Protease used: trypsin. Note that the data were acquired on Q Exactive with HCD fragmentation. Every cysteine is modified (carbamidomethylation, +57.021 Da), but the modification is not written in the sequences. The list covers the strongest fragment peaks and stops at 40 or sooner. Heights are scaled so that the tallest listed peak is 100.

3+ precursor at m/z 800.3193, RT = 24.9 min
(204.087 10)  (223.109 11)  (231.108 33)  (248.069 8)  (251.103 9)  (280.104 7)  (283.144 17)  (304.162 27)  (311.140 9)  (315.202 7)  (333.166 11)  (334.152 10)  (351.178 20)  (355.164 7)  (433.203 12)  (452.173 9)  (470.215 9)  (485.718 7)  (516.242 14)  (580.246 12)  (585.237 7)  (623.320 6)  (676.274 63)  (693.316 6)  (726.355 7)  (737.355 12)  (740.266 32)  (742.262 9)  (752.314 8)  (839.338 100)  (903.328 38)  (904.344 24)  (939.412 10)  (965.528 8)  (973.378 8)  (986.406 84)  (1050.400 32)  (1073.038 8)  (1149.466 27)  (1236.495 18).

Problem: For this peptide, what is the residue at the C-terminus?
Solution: The residue is arginine (R).

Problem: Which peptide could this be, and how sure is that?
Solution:
* VNHKEEDSCSYFYCM(ox)EER: very high

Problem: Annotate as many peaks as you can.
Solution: {"y2": 304.162, "b3-H2O": 333.166, "b3-NH3": 334.152, "b3": 351.178, "y3": 433.203, "y6++": 452.173, "b8++": 470.215, "y4-CH4SO": 516.242, "y4": 580.246, "b10-NH3++": 585.237, "y5-CH4SO": 676.274, "b6": 737.355, "y5": 740.266, "y6-CH4SO": 839.338, "y6": 903.328, "b8": 939.412, "y7-CH4SO": 986.406, "y7": 1050.400, "y8-CH4SO": 1149.466, "y9-CH4SO": 1236.495}